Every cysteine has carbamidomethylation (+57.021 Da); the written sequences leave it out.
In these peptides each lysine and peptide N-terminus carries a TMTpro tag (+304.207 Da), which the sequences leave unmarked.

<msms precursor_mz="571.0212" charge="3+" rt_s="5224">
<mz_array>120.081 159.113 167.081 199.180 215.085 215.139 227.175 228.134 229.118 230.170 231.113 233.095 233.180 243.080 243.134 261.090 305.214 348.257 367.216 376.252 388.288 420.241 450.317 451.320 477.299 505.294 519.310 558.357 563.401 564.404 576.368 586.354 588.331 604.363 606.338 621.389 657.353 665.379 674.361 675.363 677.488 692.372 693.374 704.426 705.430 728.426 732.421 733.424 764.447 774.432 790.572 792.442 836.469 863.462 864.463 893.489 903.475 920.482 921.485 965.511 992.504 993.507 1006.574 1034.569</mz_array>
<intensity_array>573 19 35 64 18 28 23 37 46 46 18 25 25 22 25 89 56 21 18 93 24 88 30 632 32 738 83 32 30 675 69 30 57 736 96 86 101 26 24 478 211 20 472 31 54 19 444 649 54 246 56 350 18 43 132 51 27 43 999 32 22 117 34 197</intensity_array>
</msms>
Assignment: DVSSVELLLK [99%]
Mods: only the fixed ones; Monoisotopic mass: 1710.0424 Da; Precursor error: -0.4 ppm; Explained intensity: 52%; Bond coverage: 9 of 9; Precursor neutral mass: 1710.042 Da; Residues the ladder does not order: none
Fragment annotation: y1 +K 451.320, y2 +L 564.404, y3 +L 677.488, y4 +L 790.572, b1 +D 420.241, b2 +V 519.310, b3 +S 606.338, b4 +S 693.374, b5 +V 792.442, b6 +E 921.485, b7 +L 1034.569, b3-H2O 588.331, b4-H2O 675.363, b5-H2O 774.432, b6-H2O 903.475, a4 665.379, a5 764.447, a6 893.489, a7 1006.574, int. LL-CO 199.180, int. EL-CO 215.139, int. LL 227.175, int. VE 229.118, int. EL 243.134, cleaved tag 305.214

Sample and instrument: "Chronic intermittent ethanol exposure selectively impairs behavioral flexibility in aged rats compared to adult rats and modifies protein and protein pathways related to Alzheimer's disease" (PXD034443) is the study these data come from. This sample is of Rattus norvegicus origin. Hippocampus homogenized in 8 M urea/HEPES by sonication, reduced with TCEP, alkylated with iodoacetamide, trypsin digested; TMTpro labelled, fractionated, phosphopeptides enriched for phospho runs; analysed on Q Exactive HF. Digestion protease: trypsin. Acquisition instrument: Q Exactive HF.